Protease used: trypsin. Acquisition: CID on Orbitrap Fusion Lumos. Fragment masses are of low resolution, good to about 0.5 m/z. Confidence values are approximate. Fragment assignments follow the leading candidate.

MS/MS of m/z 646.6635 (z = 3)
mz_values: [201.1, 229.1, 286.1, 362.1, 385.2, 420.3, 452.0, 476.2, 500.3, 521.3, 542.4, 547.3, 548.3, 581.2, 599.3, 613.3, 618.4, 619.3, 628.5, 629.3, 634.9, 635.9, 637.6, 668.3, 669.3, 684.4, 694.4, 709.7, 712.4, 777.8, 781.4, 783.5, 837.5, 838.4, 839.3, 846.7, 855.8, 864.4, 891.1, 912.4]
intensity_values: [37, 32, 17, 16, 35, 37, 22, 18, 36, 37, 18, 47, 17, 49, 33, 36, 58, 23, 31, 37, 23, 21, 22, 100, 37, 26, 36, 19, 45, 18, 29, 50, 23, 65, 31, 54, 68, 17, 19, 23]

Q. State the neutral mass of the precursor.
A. First m/z − 1.00728, then × 3: 1936.969 Da.

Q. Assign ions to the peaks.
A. y4 (420.3), y5 (521.3), y6 (668.3), y7 (781.4), y8 (838.4), y15²⁺ (777.8), y17²⁺ (855.8), b2 (229.1), b3 (286.1), b4 (385.2), b6 (613.3), b7 (684.4), b8 (783.5), b9 (912.4), b14²⁺ (709.7), a2 (201.1), b10²⁺ or b5 (500.3), y6 iso1 (669.3), y8 iso1 (839.3)

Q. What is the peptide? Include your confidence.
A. DLGVDIAVESTGLFTDGTK
Confidence: very high

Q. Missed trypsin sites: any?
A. None.

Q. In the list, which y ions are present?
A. y4, y5, y6, y7, y8, y15 and y17.

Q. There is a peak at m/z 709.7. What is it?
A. At m/z 709.7 the ion is b14²⁺, which denotes the first 14 residues (DLGVDIAVESTGLF), charge 2+.

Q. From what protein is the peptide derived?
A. Glyceraldehyde-3-phosphate dehydrogenase (H641_06730, U1EWK7), residues 88 to 106.